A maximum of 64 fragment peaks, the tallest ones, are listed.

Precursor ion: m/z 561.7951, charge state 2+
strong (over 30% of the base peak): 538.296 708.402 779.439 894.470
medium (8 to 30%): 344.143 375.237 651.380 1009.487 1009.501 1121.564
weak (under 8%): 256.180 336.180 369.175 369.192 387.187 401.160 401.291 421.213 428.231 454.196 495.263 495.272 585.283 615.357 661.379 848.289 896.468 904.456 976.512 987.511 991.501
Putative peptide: LDDAGLYLSR (prob. 99%)
Modified residues: none; Molecular formula: C49H79N13O17; Matched intensity: 75%
Peak assignments:
344.143: b3
375.237: y3
454.196: b5-H2O
538.296: y4
585.283: b6
651.380: y5
708.402: y6
779.439: y7
894.470: y8
991.501: y9-H2O
1009.501: y9

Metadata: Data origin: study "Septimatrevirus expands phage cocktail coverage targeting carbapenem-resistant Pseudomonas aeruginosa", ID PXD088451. Proteolysis was carried out with trypsin. Instrument used: timsTOF HT.